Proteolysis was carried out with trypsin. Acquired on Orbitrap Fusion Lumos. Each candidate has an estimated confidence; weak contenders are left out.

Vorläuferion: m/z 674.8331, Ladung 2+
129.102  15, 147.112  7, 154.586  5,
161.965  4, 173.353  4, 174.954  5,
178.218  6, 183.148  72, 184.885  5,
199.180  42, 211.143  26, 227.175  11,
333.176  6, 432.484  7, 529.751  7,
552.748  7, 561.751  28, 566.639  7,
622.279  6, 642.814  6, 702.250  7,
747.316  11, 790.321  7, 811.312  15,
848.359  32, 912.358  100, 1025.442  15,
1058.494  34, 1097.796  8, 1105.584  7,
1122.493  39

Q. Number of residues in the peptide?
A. A total of 12 residues.

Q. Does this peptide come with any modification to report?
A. Yep: oxidation on M8.

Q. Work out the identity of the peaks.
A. 147.112 y1+, 333.176 y3+, 811.312 y7+, 912.358 y8+, 1025.442 y9+, 1122.493 y10+, 561.751 y10++, 227.175 b2+, 129.102 y1-H2O+, 747.316 y7-CH4SO+, 848.359 y8-CH4SO+, 1058.494 y10-CH4SO+, 529.751 y10-CH4SO++, 552.748 y10-H2O++, 199.180 a2+, 183.148 internal-IP-CO, 211.143 internal-IP

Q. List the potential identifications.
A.
- IIPITSEM[Oxidation]DGEK: 99%

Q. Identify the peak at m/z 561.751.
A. The peak at m/z 561.751 is the ion y10++, which here means the last 10 residues (PITSEMDGEK), charge 2+.

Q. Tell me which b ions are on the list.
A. b2.